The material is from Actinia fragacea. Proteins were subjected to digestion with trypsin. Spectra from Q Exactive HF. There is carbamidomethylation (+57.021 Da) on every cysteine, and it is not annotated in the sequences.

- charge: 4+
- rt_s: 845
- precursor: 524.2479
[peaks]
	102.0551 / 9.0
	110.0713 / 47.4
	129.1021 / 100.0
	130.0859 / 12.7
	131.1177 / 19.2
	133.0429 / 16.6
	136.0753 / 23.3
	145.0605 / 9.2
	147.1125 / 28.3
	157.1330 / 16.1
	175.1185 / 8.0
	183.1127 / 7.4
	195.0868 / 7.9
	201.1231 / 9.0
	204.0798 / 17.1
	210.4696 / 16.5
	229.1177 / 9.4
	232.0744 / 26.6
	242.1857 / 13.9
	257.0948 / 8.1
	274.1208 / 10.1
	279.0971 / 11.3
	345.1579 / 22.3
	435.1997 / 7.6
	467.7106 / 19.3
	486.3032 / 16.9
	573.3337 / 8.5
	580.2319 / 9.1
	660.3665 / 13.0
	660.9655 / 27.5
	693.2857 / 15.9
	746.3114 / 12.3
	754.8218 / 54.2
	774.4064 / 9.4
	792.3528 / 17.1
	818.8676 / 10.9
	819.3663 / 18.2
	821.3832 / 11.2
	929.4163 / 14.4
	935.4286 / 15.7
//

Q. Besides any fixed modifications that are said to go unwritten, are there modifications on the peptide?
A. Modifications to report: none.

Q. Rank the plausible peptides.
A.
1. ICALKPSEHEHVEECQK	99%

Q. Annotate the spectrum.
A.
129.1021 → y1-H2O
754.8218 → y12^2
110.0713 → immonium H
147.1125 → y1
660.9655 → y16^3
345.1579 → b3
819.3663 → y13^2 iso1
792.3528 → y6
133.0429 → immonium C(cam)
693.2857 → y5
929.4163 → y7
130.0859 → y1-NH3
746.3114 → y12-NH3^2
821.3832 → b14-H2O^2
818.8676 → y13^2
274.1208 → b2
580.2319 → internal PSEHE
102.0551 → immonium E
435.1997 → y3

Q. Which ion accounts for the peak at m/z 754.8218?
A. It is y12^2 at m/z 754.8218: the last 12 residues (PSEHEHVEECQK), charge 2+.

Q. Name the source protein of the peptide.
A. Coadhesin-like (LOC116291854, A0A6P8HJ95, Actinia tenebrosa), residues 546 to 562.

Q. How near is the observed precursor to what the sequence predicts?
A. The expected m/z is 524.2490, making the error -2.2 ppm.

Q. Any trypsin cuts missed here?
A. No missed cleavages.